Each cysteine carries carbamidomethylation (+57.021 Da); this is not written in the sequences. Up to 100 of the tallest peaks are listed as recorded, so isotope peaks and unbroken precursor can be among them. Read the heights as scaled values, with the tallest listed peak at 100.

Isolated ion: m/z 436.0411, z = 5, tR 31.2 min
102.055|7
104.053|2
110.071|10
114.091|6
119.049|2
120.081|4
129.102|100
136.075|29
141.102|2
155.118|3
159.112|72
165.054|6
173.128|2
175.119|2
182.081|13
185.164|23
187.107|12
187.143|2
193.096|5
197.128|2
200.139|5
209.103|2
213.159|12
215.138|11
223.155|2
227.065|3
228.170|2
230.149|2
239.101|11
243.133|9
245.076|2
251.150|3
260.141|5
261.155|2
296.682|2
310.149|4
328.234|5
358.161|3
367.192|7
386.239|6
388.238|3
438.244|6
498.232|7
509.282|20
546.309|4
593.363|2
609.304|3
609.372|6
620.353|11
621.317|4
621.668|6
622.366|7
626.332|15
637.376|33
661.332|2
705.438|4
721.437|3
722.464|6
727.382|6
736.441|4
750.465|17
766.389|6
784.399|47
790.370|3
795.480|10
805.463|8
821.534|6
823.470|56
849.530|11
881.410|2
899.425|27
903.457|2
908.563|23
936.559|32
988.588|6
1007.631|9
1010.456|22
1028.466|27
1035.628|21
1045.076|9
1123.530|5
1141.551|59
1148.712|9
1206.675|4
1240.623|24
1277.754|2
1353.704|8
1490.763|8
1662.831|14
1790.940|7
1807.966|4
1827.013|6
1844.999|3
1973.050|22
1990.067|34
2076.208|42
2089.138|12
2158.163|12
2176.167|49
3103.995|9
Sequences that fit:
- SVKAKTAHIVLEDGTKMKGY (very high)
Modified residues: none
Calculated mass: 2175.1722 Da
Precursor error: -1.4 ppm
Cleavages seen: 15 of 19
Protein match: Carbamoyl-phosphate synthase [ammonia], mitochondrial (Cps1, Q8C196)
Precursor neutral mass: 2175.169 Da
Assigned peaks: {"182.081": "y1", "239.101": "y2", "498.232": "y4", "626.332": "y5", "727.382": "y6", "243.133": "y6+++", "784.399": "y7", "899.425": "y8", "1028.466": "y9", "1141.551": "y10", "1240.623": "y11", "1353.704": "y12", "1490.763": "y13", "1790.940": "y16", "1990.067": "y18", "2089.138": "y19", "1045.076": "y19++", "187.107": "b2", "386.239": "b4", "823.470": "b8", "936.559": "b9", "1035.628": "b10", "1148.712": "b11", "1277.754": "b12", "609.304": "y5-NH3", "766.389": "y7-H2O", "881.410": "y8-H2O", "1010.456": "y9-H2O", "1973.050": "y18-NH3", "805.463": "b8-H2O", "159.112": "a2", "795.480": "a8", "908.563": "a9", "1007.631": "a10", "2176.167": "precursor", "185.164": "IV-CO internal", "200.139": "KA internal", "209.103": "AH internal", "213.159": "IV internal", "223.155": "HI-CO internal", "227.065": "ED-H2O internal", "228.170": "VK internal", "230.149": "KT internal", "245.076": "ED internal", "251.150": "HI internal", "260.141": "KM internal", "310.149": "TAH internal", "328.234": "KAK internal", "358.161": "LED internal", "388.238": "KMK internal", "438.244": "KTAH internal", "102.055": "immonium E", "104.053": "immonium M", "110.071": "immonium H", "136.075": "immonium Y"}

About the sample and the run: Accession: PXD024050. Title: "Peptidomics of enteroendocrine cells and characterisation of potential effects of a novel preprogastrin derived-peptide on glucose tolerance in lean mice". The sample material stems from Mus musculus. No digest: the peptides were measured without adding a protease. The data come from Q Exactive.